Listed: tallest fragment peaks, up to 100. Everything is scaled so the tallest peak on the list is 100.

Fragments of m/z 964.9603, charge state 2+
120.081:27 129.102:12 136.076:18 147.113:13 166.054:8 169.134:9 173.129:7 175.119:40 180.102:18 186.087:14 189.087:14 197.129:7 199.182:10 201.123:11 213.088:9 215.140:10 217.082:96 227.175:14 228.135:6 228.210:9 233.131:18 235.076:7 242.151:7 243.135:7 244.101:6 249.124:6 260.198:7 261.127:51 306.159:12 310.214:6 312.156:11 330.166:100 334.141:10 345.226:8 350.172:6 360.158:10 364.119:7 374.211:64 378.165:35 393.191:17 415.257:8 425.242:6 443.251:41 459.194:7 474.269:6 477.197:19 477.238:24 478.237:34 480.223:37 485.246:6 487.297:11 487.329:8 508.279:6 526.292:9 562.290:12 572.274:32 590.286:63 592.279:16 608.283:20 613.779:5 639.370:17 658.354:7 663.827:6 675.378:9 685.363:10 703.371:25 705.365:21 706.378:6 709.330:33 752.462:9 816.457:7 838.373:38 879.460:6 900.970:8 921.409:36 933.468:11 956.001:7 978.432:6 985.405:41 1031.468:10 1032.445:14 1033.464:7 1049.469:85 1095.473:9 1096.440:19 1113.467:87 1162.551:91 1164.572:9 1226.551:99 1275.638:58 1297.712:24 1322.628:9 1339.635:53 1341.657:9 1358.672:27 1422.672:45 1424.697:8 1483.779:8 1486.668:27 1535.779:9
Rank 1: SELLM[+15.9949]IIQM[+15.9949]ETQSSMR, very strong
Modified residues: oxidation on M5 and oxidation on M9
Theoretical neutral mass: 1927.9053 Da
Backbone bonds with an ion: 14 of 15
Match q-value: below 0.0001
Source protein: Importin-5 (IPO5, O00410)
Protein's organism: Homo sapiens
Peak identities: 175.119 = y1 | 189.087 = a2 | 199.182 = LL-CO internal | 215.140 = EL-CO internal | 217.082 = b2 | 227.175 = LL internal | 233.131 = LM[+15.9949]-CO internal | 242.151 = IQ internal | 243.135 = EL internal | 261.127 = LM[+15.9949] internal | 306.159 = y2 | 312.156 = b3-H2O | 330.166 = b3 | 374.211 = LLM[+15.9949] internal | 393.191 = y3 | 415.257 = a4 | 425.242 = b4-H2O | 443.251 = b4 | 480.223 = y4 | 487.297 = LLM[+15.9949]I internal | 562.290 = a5 | 572.274 = b5-H2O | 590.286 = b5 | 608.283 = y5 | 613.779 = y10++ | 639.370 = b6-CH4SO | 675.378 = a6 | 685.363 = b6-H2O | 703.371 = b6 | 709.330 = y6 | 816.457 = b7 | 838.373 = y7 | 921.409 = y8-CH4SO | 985.405 = y8 | 1049.469 = y9-CH4SO | 1096.440 = y9-NH3 | 1113.467 = y9 | 1162.551 = y10-CH4SO | 1226.551 = y10 | 1275.638 = y11-CH4SO | 1339.635 = y11 | 1422.672 = y12-CH4SO | 1486.668 = y12

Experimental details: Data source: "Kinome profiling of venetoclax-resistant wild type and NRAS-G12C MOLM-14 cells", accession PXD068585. Sample from Homo sapiens. Sample details: strain: MOLM-14; material: cells; genotype: NRAS G12C; extract: multiplexed kinase inhibitor bead enrichment. Cleaved with trypsin. The spectra come from Q Exactive HF, and fragmentation was by HCD.